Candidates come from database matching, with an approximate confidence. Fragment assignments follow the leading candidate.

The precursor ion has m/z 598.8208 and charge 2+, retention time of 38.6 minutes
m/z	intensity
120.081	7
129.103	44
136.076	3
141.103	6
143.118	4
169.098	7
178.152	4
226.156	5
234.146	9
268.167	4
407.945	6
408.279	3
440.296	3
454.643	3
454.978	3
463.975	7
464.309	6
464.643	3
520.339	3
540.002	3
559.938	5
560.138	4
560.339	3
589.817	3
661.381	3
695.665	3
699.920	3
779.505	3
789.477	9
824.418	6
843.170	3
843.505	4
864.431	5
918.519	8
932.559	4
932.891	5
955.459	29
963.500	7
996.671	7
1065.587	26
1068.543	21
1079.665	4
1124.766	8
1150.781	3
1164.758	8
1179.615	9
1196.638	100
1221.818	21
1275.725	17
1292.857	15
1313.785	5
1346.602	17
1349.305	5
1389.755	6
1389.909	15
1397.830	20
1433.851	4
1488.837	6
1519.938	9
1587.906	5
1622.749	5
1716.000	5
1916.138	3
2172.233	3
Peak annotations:
120.081 immonium F
129.103 y1-H2O
234.146 y2
589.817 prec-H2O 2+
824.418 y7
864.431 b7
955.459 y8
963.500 b8
1068.543 y9
1196.638 prec
Proposed sequence: KLMENTFVSK
Assignment confidence: 90%
Runners-up: none close
Formula: C53H89N13O16S
Matched intensity: 39%
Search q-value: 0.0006
Protein: DNA replication ATP-dependent helicase/nuclease DNA2 (DNA2, P51530)
Residues: 580-589
Order not fixed by the main ion series: E4-F7, S9-K10

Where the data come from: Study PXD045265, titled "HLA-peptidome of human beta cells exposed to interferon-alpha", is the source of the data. The sample is from Homo sapiens. Immunopeptidomics of the human ECN90 beta-cell line, resting or exposed to interferon-alpha, to see how the cytokine changes the HLA class I peptide repertoire. Only interferon-alpha-treated runs are present in this subset, with biological replicates split into odd and even HPLC fractions. Conditions of this sample: strain: ECN90 beta-cell line; material: pancreatic beta cells; treatment: interferon-alpha; fraction: odd HPLC fractions pool. No protease step here; the peptides were measured undigested. Which instrument? Q Exactive HF.